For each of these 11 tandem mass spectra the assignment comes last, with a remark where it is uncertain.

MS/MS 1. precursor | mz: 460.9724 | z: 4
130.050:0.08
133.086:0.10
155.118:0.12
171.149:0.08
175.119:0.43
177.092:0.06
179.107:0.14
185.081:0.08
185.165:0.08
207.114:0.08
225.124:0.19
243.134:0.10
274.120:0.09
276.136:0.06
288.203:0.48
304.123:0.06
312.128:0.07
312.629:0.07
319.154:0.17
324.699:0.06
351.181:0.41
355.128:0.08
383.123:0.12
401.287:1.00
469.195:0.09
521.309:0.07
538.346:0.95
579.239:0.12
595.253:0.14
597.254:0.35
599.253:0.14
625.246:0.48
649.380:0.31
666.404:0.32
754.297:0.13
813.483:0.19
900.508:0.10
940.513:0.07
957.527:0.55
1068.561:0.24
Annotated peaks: none made
Match: no reliable match
Precursor neutral mass: 1839.860 Da

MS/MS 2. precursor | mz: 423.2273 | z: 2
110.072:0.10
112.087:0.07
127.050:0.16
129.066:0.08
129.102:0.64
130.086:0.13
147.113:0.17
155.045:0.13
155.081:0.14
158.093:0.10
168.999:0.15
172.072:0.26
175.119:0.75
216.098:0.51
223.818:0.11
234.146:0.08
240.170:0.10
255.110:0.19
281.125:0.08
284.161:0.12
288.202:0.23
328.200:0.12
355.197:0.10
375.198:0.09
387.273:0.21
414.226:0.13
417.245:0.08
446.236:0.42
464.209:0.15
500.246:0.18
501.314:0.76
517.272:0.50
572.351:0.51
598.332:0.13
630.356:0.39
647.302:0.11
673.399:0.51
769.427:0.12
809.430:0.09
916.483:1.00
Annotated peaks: 175.12 -> y1; 216.10 -> b2; 517.27 -> y5; 446.24 -> y4; 630.36 -> y6; 500.25 -> y5-NH3; 414.23 -> precursor-H2O²⁺; 158.09 -> y1-NH3; 375.20 -> y3; 112.09 -> imm(R-NH3)
Match: TNLAAAER [90%]
Modified residues: none
Chemical formula: C34H60N12O13
Species: Saccharomyces cerevisiae
Precursor neutral mass: 844.440 Da

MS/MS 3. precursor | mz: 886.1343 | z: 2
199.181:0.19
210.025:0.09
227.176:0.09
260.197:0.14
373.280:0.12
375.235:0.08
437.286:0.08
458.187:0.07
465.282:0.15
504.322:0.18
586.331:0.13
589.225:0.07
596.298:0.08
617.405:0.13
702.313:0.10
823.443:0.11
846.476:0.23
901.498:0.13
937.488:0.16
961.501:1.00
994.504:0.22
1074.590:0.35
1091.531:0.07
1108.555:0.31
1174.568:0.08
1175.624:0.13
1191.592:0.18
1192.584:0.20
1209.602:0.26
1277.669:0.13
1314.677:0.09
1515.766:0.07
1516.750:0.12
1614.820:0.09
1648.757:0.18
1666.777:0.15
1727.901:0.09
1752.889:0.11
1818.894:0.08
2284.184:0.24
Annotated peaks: none made
Match: no reliable match
Precursor neutral mass: 1770.254 Da

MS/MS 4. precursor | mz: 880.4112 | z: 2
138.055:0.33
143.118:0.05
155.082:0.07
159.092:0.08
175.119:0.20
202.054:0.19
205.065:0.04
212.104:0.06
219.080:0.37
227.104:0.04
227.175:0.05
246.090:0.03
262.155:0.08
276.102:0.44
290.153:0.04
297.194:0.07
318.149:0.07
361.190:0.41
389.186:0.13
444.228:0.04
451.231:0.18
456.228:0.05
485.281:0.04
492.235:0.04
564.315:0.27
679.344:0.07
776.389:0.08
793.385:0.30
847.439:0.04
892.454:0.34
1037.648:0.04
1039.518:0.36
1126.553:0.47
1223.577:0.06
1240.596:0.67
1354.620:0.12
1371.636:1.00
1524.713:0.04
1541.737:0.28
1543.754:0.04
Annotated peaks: none made
Match: unidentified
Precursor neutral mass: 1758.808 Da

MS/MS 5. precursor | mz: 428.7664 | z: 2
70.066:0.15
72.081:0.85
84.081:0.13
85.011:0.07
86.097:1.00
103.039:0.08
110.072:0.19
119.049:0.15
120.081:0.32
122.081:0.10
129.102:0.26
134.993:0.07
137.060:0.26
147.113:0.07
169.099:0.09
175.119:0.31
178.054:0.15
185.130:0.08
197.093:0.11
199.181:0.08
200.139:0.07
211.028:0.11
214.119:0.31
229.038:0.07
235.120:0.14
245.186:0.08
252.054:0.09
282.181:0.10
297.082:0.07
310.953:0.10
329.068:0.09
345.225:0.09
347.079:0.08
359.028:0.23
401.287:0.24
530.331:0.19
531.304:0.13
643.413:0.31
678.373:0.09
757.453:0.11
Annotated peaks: 86.10 -> imm(L/I); 72.08 -> imm(V); 175.12 -> y1; 214.12 -> b2; 643.41 -> y5; 401.29 -> y3; 530.33 -> y4; 197.09 -> b2-NH3; 757.45 -> y6
Match: VNLEILR [90%]
Modified residues: none
Chemical formula: C38H69N11O11
Species: Saccharomyces cerevisiae
Precursor neutral mass: 855.518 Da

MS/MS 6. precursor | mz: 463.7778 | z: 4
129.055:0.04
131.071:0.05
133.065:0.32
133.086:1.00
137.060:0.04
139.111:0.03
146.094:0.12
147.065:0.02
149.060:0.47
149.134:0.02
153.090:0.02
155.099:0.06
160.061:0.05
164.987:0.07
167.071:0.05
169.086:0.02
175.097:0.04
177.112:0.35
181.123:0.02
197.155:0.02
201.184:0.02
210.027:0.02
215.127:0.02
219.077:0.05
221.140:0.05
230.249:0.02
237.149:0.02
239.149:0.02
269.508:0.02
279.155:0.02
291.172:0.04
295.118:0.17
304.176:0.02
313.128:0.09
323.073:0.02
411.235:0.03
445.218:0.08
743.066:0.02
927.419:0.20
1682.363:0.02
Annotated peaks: none made
Match: no peptide assigned
Precursor neutral mass: 1851.082 Da

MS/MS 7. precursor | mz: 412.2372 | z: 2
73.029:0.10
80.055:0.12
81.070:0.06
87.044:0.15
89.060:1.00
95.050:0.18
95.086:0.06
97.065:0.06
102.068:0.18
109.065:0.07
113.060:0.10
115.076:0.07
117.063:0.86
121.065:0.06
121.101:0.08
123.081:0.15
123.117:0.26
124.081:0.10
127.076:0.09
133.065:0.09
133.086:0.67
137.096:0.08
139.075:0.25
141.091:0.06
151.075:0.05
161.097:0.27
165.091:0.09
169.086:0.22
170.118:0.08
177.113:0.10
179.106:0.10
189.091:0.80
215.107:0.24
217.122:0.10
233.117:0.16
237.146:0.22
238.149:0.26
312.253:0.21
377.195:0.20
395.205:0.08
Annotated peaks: none made
Match: no confident match
Precursor neutral mass: 822.460 Da

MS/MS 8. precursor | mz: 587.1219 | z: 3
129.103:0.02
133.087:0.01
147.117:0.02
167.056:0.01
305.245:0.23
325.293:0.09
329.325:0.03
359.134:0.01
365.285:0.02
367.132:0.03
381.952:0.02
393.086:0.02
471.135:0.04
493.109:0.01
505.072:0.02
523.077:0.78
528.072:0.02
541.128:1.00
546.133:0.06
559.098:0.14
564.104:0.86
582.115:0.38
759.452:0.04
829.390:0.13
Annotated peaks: none made
Match: unknown
Precursor neutral mass: 1758.344 Da

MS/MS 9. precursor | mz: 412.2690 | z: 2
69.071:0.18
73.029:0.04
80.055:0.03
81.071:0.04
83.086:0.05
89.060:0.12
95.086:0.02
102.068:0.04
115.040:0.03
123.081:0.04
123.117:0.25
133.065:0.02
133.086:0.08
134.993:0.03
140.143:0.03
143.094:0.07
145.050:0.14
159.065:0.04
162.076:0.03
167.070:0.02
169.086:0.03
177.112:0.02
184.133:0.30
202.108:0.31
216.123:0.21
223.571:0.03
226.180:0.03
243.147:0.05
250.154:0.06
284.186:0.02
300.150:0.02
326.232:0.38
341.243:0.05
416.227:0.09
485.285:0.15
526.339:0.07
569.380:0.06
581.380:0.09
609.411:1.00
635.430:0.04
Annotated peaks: none made
Match: unknown
Precursor neutral mass: 822.523 Da

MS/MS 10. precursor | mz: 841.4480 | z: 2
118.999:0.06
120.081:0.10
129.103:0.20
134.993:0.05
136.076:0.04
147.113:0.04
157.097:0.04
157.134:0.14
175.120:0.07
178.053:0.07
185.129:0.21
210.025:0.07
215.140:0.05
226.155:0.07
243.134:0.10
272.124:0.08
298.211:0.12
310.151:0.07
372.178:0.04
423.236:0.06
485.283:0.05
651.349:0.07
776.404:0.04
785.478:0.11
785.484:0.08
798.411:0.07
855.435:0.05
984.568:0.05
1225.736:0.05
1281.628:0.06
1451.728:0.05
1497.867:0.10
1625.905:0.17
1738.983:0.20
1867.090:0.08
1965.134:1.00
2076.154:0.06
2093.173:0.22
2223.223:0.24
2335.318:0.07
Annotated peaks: none made
Match: none found
Precursor neutral mass: 1680.881 Da

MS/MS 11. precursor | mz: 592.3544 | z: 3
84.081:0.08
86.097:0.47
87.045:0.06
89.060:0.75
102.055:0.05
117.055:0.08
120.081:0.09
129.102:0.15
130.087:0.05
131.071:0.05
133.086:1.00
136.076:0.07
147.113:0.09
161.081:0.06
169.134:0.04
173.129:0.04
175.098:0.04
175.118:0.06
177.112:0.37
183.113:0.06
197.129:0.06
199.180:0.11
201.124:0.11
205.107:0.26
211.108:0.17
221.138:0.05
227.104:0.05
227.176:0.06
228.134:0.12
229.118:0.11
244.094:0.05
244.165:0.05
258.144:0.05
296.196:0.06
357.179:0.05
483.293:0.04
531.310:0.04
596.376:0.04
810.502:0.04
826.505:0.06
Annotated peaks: none made
Match: no confident match
Precursor neutral mass: 1774.041 Da

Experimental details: Species in the dataset: Chlamydomonas reinhardtii and Saccharomyces cerevisiae. The study asks how the ER membrane protein Ema19 affects the fate of mitochondrial precursor proteins that fail to be imported in yeast. Enzymatic digestion was performed using trypsin. Instrument: Q Exactive HF. Fragment m/z values are singly charged equivalents where a charge could be assigned, and as recorded otherwise.